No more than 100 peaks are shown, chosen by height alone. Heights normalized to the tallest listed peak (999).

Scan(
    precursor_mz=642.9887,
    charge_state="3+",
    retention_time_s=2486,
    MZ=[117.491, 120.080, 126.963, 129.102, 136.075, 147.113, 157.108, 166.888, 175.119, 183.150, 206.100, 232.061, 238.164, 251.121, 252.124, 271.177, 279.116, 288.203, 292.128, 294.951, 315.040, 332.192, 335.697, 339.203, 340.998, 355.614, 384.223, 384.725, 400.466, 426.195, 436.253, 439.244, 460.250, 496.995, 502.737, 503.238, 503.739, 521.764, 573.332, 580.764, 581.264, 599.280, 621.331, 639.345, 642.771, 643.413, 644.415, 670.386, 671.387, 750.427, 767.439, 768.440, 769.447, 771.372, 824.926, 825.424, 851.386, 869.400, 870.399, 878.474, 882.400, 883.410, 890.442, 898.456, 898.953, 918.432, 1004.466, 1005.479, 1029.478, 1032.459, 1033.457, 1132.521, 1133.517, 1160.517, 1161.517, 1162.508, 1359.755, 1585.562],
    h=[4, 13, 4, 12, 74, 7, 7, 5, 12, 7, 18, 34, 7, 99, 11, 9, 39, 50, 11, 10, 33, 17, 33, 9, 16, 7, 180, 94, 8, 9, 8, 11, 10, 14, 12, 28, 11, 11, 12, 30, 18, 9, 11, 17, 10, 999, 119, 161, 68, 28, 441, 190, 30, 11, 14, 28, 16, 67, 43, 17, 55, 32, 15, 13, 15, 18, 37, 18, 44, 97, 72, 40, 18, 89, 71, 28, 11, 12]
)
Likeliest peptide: MFYRPSSYQPPLQNAK 99%
Mods: none
Molecular formula: C88H131N23O24S
Calculated monoisotopic mass: 1925.9458 Da
Error: -0.8 ppm
Backbone bonds with an ion: 10 of 15
Precursor neutral mass: 1925.944 Da
Peak identities: 767.44 is y7; 768.44 is y7 M+1; 384.22 is y7^2; 670.39 is y6; 251.12 is a2; 1032.46 is b8; 384.73 is y7^2 M+1; 1160.52 is b9; 136.08 is immonium Y; 1033.46 is b8 M+1; 1161.52 is b9 M+1; 671.39 is y6 M+1; 869.40 is b7; 870.40 is b7 M+1; 1132.52 is a9; 279.12 is b2; 1004.47 is a8; 335.70 is y6^2; 769.45 is y7 M+2; 580.76 is b9^2; 825.42 is y14^2 M+1; 581.26 is b9^2 M+1; 1133.52 is a9 M+1; 878.47 is y8-NH3; 332.19 is y3; 851.39 is b7-H2O; 898.95 is y15^2 M+1; 824.93 is y14^2; 120.08 is immonium F; 898.46 is y15^2; 129.10 is y1-H2O; 573.33 is y5; 621.33 is internal PPLQNA; 292.13 is internal YQ; 252.12 is a2 M+1; 460.25 is y4; 426.20 is b7-H2O^2; 339.20 is internal PLQ; 436.25 is internal QPPL; 147.11 is y1

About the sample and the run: The sample analysed here came from Homo sapiens. The proteins were cleaved with trypsin. Spectra were acquired by HCD fragmentation.